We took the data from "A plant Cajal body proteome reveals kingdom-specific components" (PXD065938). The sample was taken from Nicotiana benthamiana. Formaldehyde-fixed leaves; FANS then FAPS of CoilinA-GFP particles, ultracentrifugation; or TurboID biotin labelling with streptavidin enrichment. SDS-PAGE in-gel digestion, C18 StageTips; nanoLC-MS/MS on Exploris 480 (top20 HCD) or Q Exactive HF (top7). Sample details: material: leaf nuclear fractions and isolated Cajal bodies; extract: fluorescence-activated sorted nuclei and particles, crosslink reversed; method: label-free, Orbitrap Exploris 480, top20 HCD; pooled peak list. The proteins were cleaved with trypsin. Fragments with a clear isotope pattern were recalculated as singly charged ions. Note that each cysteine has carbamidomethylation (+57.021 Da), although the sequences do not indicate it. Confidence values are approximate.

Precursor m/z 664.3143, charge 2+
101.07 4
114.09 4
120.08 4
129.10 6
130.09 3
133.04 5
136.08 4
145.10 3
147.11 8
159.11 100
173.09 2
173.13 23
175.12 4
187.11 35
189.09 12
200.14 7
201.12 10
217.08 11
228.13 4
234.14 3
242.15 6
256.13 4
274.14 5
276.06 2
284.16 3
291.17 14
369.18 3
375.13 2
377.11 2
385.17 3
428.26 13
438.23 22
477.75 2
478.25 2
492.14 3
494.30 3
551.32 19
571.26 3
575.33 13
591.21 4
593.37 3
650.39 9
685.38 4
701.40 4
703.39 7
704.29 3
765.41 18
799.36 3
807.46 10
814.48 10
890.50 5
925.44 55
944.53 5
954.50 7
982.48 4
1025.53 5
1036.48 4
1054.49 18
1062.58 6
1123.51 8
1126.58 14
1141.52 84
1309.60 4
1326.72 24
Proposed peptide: SVSECDVLFGSK
Est. probability: 99%
PTMs: only the fixed ones
Cleavages seen: 10 of 11
Measured neutral mass: 1326.614 Da
Ion assignments: 120.08 immonium F, 129.10 y1-H2O, 130.09 y1-NH3, 133.04 immonium C(cam), 147.11 y1, 159.11 a2, 187.11 b2, 189.09 internal SE-CO, 217.08 internal SE, 234.14 y2, 256.13 b3-H2O, 274.14 b3, 276.06 internal CD, 291.17 y3, 375.13 internal CDV, 377.11 internal SEC, 385.17 b4-H2O, 438.23 y4, 492.14 internal SECD, 551.32 y5, 571.26 y10++, 650.39 y6, 765.41 y7, 925.44 y8, 1036.48 y9-H2O, 1054.49 y9, 1123.51 y10-H2O, 1141.52 y10